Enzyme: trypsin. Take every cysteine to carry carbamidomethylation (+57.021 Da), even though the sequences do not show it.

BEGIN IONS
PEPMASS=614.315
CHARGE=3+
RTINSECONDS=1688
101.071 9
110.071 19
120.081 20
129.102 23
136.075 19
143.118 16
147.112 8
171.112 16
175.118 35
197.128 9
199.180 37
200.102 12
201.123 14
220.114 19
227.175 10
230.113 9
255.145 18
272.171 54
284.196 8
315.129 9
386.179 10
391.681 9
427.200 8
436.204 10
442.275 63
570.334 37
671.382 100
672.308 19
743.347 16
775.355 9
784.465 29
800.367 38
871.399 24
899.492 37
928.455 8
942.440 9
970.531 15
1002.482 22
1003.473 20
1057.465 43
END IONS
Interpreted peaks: 175.118 y1; 272.171 y2; 442.275 y4; 570.334 y5; 671.382 y6; 784.465 y7; 899.492 y8; 970.531 y9; 386.179 b3; 672.308 b7; 743.347 b8; 800.367 b9; 871.399 b10; 436.204 b10^2; 942.440 b11; 1057.465 b12; 255.145 y2-NH3; 391.681 b9-H2O^2; 427.200 b10-H2O^2; 143.118 internal-GL-CO; 171.112 internal-GL; 200.102 internal-GAA; 230.113 internal-TQ; 315.129 internal-GAAD; 101.071 immonium Q; 110.071 immonium H; 120.081 immonium F
ID: TFHTGGAAGAADITQGLPR
Match confidence: confident
Close rivals: -
Molecular formula: C79H125N25O26
Theoretical neutral mass: 1839.9228 Da
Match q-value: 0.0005
Neutral mass: 1839.923 Da
Residues the ladder does not order: T1-H3, T4-A7, G16-L17